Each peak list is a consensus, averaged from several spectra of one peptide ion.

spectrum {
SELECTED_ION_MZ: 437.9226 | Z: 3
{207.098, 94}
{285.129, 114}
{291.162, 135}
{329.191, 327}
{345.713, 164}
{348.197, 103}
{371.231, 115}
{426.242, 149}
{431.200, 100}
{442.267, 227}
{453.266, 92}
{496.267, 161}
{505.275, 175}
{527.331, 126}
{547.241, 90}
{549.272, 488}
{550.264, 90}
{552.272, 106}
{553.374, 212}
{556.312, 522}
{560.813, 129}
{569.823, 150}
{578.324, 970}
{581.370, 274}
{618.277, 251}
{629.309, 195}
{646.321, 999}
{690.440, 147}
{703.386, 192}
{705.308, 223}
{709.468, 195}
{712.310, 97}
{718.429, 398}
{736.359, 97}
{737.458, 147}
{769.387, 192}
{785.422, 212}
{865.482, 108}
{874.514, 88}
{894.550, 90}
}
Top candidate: GVTLRPIHFGSK (very strong, 99%)
Modified residues: none; Elemental formula: C60H98N18O15; Theoretical neutral mass: 1310.7459 Da; Explained intensity: 26%; Order not shown by the fragments: G1-V2, T3-L4, P6-I7, G10-K12
Identified fragments: 291.16 -> y(3), 785.42 -> y(7), 578.32 -> y(10)++, 371.23 -> b(4), 527.33 -> b(5), 737.46 -> b(7), 874.51 -> b(8), 569.82 -> y(10)-NH3++, 709.47 -> a(7), 348.20 -> int(PIH)

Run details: The material is from Zea mays. Acquired with CID fragmentation.